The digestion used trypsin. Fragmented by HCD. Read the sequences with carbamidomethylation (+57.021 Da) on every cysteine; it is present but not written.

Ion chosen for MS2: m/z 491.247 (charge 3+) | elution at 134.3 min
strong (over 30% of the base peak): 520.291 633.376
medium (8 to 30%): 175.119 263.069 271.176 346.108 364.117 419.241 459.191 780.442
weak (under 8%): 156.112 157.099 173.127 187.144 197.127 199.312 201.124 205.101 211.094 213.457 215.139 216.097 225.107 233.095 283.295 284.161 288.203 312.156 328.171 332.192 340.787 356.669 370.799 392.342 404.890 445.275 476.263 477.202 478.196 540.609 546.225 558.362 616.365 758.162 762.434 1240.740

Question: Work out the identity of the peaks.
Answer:
175.119,y1
288.203,y2
419.241,y3
520.291,y4
633.376,y5
780.442,y6
263.069,b2
364.117,b3
477.202,b4
271.176,y2-17
762.434,y6-18
346.108,b3-18
459.191,b4-18
546.225,b5-18
173.127,int IS-28
187.144,int TI-28
197.127,int TI-18
201.124,int IS
205.101,int TM-28
215.139,int TI
216.097,int SQ
233.095,int TM

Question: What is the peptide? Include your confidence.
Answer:
- M[Oxidation]DTISQFLTMIR	99%

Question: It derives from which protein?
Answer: Small ribosomal subunit protein uS8 (rpsH, Q6MJ26, Bdellovibrio bacteriovorus), residues 1 to 12.

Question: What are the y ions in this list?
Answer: y1, y2, y3, y4, y5 and y6.

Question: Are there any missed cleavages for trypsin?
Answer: Count: 0.